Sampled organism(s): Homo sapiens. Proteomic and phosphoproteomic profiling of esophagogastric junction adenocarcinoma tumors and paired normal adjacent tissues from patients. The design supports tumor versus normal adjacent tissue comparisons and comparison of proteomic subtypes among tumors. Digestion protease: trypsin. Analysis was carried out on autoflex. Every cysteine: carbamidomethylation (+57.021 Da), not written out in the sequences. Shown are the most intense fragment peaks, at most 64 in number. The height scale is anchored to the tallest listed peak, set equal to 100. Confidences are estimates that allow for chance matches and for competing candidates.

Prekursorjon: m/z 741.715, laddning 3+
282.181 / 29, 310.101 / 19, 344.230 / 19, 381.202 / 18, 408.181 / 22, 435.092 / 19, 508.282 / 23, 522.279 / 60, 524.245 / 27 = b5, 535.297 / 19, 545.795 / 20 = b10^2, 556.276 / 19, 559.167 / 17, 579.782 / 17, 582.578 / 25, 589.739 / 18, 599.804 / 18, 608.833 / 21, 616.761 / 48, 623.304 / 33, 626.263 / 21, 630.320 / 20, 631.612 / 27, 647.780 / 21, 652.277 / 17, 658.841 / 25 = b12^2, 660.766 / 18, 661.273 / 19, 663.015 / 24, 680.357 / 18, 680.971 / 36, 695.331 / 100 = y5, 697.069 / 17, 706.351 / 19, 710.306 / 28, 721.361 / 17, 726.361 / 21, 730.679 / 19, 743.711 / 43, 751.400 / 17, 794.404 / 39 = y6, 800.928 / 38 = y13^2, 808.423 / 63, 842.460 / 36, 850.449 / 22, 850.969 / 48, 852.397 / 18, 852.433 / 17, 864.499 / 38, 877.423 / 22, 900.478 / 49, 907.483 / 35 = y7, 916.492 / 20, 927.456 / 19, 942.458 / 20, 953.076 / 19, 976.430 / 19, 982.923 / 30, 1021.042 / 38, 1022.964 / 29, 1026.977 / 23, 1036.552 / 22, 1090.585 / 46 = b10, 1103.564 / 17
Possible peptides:
- NAD(-h2o)LQVLKPEPELVYEDLR: very low
Measured neutral mass: 2222.123 Da